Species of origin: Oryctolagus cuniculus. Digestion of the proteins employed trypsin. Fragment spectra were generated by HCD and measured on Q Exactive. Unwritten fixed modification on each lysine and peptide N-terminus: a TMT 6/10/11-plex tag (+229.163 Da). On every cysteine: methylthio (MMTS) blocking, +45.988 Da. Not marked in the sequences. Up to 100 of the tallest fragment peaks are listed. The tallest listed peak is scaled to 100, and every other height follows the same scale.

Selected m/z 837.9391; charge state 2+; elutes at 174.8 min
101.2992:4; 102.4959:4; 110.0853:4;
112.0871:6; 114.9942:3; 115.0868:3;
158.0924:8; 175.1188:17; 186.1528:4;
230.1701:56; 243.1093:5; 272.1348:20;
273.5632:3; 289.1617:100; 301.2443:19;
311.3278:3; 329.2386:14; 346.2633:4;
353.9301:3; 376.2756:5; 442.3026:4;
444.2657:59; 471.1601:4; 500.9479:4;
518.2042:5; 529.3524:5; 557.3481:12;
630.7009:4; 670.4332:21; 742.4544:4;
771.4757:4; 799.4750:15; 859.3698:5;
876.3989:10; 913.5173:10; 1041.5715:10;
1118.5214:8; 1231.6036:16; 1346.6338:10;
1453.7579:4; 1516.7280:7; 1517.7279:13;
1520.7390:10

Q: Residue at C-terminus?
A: R, that is, arginine.

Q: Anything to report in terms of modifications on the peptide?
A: No modifications to list.

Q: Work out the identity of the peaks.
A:
175.1188 y1 +R
289.1617 y2 +N
876.3989 y7
1118.5214 y9 +LE
1231.6036 y10 +I
1346.6338 y11 +D
329.2386 b1 +V
444.2657 b2 +D
557.3481 b3 +I
670.4332 b4 +L
799.4750 b5 +E
913.5173 b6 +N
1041.5715 b7 +Q
158.0924 y1-NH3
272.1348 y2-NH3
518.2042 y4-NH3
859.3698 y7-NH3
301.2443 a1
529.3524 a3
771.4757 a5
243.1093 internal NQ
112.0871 R-NH3 immonium
230.1701 cleaved tag

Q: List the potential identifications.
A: VDILENQVMDNR
Match probability: 99%
Close rivals: n/a

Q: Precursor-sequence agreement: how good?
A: m/z calculated: 837.9378. Resulting error: +1.6 ppm.

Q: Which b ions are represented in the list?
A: b1, b2, b3, b4, b5, b6 and b7.